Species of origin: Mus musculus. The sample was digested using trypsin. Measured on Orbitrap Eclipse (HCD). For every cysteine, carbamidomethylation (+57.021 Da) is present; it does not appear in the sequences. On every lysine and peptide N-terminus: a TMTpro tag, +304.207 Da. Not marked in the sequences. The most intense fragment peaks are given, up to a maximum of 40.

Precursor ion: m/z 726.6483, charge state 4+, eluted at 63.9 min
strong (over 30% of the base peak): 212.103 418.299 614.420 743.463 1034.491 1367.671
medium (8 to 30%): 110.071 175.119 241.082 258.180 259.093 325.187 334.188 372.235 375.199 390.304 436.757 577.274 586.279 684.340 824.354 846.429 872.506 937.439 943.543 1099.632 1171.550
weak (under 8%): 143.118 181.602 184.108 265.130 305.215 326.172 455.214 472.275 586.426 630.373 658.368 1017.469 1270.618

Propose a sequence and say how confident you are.
LPVEEAVGIPNIPVHPIGYNDAER - high

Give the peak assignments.
1034.491 [y9] | 418.299 [b1] | 614.420 [b3] | 212.103 [internal PN] | 1367.671 [y12] | 743.463 [b4] | 872.506 [b5] | 943.543 [b6] | 325.187 [internal IPN] | 259.093 [internal EE] | 110.071 [imm. H] | 375.199 [y3] | 1171.550 [y10] | 824.354 [y7] | 334.188 [internal PVH] | 684.340 [y12^2+] | 846.429 [y15^2+] | 390.304 [a1] | 1099.632 [b8] | 937.439 [y8] | 577.274 [y10-H2O^2+] | 241.082 [internal EE-H2O] | 175.119 [y1] | 586.279 [y10^2+] | 326.172 [internal PVE] | 184.108 [internal PN-CO] | 586.426 [a3] | 1270.618 [y11] | 455.214 [internal PVEE] | 658.368 [internal PNIPVH] | 305.215 [cleaved tag] | 1017.469 [y9-NH3]

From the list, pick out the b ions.
b1, b3, b4, b5, b6 and b8.